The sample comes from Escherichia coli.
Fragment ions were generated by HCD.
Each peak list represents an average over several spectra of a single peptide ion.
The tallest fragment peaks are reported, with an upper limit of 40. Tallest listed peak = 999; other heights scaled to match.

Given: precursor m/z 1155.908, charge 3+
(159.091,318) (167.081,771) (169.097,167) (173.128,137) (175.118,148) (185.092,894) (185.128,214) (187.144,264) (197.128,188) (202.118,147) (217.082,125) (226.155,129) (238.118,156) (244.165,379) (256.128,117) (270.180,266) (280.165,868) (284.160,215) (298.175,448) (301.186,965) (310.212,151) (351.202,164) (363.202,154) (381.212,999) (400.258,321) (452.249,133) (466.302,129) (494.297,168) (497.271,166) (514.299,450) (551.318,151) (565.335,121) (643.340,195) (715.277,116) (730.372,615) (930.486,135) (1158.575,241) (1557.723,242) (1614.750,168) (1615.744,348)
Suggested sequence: GGIGDLYNFKLAPSLTLGC(cam)GSWGGNSISENVGPK, 60%; alternatively something unlisted, 40%
Assignments:
(159.091,318)(imm. W) (167.081,771)(unknown) (169.097,167)(unknown) (173.128,137)(unknown) (175.118,148)(unknown) (185.092,894)(unknown) (185.128,214)(unknown) (187.144,264)(unknown) (197.128,188)(unknown) (202.118,147)(unknown) (217.082,125)(unknown) (226.155,129)(y2-H2O+) (238.118,156)(internal APS-H2O) (244.165,379)(y2+) (256.128,117)(internal APS) (270.180,266)(unknown) (280.165,868)(internal PSL-H2O) (284.160,215)(y3-NH3+) (298.175,448)(internal PSL) (301.186,965)(y3+) (310.212,151)(unknown) (351.202,164)(unknown) (363.202,154)(unknown) (381.212,999)(unknown) (400.258,321)(y4+) (452.249,133)(unknown) (466.302,129)(unknown) (494.297,168)(unknown) (497.271,166)(y5-NH3+) (514.299,450)(y5+) (551.318,151)(unknown) (565.335,121)(unknown) (643.340,195)(y6+) (715.277,116)(unknown) (730.372,615)(y7+) (930.486,135)(y9+) (1158.575,241)(y12+) (1557.723,242)(unknown) (1614.750,168)(unknown) (1615.744,348)(unknown)